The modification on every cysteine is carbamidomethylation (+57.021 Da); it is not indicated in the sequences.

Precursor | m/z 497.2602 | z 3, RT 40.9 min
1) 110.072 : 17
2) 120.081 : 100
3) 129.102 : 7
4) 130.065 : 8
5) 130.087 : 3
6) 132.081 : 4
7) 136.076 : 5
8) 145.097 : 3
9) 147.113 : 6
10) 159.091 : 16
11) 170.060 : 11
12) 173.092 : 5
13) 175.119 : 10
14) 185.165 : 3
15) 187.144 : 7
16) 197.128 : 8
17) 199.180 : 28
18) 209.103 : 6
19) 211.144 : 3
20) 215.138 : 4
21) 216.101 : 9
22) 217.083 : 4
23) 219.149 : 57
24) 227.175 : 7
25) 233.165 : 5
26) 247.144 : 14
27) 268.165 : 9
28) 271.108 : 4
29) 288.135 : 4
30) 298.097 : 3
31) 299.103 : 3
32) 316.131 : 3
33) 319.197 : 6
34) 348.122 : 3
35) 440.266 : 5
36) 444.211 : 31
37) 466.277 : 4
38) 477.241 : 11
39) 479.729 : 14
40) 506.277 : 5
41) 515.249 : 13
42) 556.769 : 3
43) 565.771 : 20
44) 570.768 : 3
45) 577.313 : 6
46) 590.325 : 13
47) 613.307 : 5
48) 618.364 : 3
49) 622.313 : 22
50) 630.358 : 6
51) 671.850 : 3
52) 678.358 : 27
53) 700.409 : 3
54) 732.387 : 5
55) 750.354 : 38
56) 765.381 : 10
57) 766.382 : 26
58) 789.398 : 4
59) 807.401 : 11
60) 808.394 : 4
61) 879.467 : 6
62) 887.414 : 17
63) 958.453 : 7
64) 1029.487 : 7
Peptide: FVLTAAHCISNTR (firm, 99%)
Calculated mass: 1488.7507 Da
Intensity explained: 61%
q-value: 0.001
Measured neutral mass: 1488.759 Da
Order taken from the database: S10-T12
Ions assigned: 110.07 -> Imm-H | 120.08 -> Imm-F | 145.10 -> internal-TA-CO | 173.09 -> internal-TA | 175.12 -> y1 | 187.14 -> internal-LT-CO | 197.13 -> internal-LT-H2O | 209.10 -> internal-AH | 215.14 -> internal-LT | 219.15 -> a2 | 247.14 -> b2 | 298.10 -> internal-HC | 444.21 -> y7(2+) | 477.24 -> y4 | 479.73 -> y8(2+) | 515.25 -> y9(2+) | 556.77 -> y10-H2O(2+) | 565.77 -> y10(2+) | 590.33 -> y5 | 613.31 -> y11-H2O(2+) | 622.31 -> y11(2+) | 671.85 -> y12(2+) | 750.35 -> y6 | 887.41 -> y7 | 958.45 -> y8 | 1029.49 -> y9

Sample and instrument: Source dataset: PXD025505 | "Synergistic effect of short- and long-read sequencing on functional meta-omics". Conditions of this sample: organism: human gut metagenome; material: feces; clinical group: healthy; extract: protein fraction from sequential DNA/RNA/protein extraction, in-gel tryptic digest. The digest was prepared with trypsin. The peptides were measured on Q Exactive HF.